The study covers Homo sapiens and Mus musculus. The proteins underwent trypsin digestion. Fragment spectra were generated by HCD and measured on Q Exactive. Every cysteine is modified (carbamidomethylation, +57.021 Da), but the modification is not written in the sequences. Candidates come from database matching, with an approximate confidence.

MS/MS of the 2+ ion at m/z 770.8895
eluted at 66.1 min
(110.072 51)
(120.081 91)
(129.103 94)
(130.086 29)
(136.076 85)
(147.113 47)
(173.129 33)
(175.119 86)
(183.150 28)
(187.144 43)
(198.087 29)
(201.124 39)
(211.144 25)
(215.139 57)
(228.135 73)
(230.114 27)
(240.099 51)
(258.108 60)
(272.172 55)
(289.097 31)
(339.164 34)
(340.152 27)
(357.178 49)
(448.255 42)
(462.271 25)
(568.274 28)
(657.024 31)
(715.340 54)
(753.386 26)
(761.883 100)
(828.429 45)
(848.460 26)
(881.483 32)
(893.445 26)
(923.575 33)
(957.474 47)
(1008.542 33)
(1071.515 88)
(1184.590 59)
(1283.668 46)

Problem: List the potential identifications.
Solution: QEVINELFYTER
Assignment confidence: very strong, 99%

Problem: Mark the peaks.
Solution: F immonium at 120.081, Y immonium at 136.076, y1 at 175.119, int IN at 228.135, a2 at 230.114, b2-H2O at 240.099, b2 at 258.108, b3-H2O at 339.164, b3-NH3 at 340.152, b3 at 357.178, y4 at 568.274, y5 at 715.340, parent-H2O++ at 761.883, y6 at 828.429, y7 at 957.474, y8 at 1071.515, y9 at 1184.590, y10 at 1283.668